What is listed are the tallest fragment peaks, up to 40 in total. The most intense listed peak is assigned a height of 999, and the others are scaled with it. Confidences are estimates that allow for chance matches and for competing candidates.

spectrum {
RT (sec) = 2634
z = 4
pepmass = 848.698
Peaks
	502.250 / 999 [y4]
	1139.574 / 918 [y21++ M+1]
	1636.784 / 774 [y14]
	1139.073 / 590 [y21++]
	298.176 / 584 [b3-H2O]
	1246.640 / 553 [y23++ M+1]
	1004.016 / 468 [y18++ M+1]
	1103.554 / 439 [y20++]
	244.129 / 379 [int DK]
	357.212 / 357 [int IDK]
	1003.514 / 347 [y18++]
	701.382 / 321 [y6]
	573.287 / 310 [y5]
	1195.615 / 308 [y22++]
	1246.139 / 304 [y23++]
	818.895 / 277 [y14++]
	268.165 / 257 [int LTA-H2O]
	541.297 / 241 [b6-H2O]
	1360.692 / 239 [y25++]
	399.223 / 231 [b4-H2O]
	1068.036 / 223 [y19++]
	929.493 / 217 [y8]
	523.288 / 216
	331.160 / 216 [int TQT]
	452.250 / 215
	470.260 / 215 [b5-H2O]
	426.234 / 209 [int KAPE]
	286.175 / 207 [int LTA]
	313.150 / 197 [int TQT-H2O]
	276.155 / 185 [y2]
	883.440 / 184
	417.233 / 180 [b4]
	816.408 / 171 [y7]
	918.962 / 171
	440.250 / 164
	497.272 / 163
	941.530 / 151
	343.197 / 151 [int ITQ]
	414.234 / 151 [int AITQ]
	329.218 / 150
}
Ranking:
1) TTLTAAITQTLAAEGLAKPQGYFDIDKAPEEK	fairly high, 90%
Calculated monoisotopic mass: 3390.7559 Da | Explained intensity: 89% | Bonds covered: 15 of 31 | From protein: Elongation factor Tu (tuf, B5Y989) | Protein positions: 26-57 | Residues the ladder does not order: T1-T4, A5-I7, T8-Q9, G15-K18, P19-D24, P29-E30, E31-K32

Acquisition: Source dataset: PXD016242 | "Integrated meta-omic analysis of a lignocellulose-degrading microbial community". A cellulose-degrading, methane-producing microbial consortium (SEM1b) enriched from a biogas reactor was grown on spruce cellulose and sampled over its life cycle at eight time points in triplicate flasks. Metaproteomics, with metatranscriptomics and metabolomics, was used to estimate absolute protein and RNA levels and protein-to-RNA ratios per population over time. Experimental condition: organism: SEM1b microbial consortium (Ruminiclostridium thermocellum, Coprothermobacter proteolyticus, Methanothermobacter thermautotrophicus and others); material: cells from culture; medium: spruce cellulose medium; time: 13 h. Proteins were subjected to digestion with trypsin. Mass spectrometer Q Exactive, fragmentation HCD.